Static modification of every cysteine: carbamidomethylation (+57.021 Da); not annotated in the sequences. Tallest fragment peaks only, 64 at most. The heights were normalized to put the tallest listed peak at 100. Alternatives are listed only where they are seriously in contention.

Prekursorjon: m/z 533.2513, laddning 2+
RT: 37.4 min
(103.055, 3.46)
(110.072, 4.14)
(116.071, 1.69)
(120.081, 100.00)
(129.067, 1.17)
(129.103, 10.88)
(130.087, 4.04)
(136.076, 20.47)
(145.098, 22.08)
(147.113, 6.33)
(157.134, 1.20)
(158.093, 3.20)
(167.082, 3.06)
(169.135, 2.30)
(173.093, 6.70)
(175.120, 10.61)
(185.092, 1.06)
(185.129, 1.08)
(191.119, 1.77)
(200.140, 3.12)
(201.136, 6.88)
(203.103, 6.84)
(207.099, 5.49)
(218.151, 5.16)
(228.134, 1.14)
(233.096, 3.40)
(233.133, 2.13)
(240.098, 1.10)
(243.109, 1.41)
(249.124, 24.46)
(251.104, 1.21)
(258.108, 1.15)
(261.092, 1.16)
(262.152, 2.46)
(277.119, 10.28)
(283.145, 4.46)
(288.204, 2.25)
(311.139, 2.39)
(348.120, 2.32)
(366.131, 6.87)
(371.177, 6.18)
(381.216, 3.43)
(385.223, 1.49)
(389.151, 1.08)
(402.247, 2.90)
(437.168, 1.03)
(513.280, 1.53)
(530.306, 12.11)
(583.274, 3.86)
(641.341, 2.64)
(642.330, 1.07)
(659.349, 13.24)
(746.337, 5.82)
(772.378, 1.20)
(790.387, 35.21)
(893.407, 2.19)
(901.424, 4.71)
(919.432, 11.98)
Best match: TAFYSDYAK
Estimated confidence: near certain
Alternative assignments: -
Modifications: none
Precursor error: +6.2 ppm
Explained intensity: 51%
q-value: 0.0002
Precursor neutral mass: 1064.488 Da
Marked peaks: 120.081: imm(F), 129.103: y1-H2O, 130.087: y1-NH3, 136.076: imm(Y), 145.098: a2, 147.113: y1, 173.093: b2, 200.140: y2-H2O, 218.151: y2, 251.104: int YS, 283.145: int FY-CO, 311.139: int FY, 348.120: int YSD-H2O, 366.131: int YSD, 381.216: y3, 437.168: int SDYA, 583.274: y5, 746.337: y6, 893.407: y7
Likely interfering peptide: FEMEQNLR (2+), giving 175.120: y1, 277.119: b2, 288.204: y2, 402.247: y3, 530.306: y4, 659.349: y5, 790.387: y6, 919.432: y7

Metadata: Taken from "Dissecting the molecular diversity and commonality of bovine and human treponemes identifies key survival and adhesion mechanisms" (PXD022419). The sample: material: cell pellet. The enzyme used for digestion was trypsin. Instrument: Q Exactive.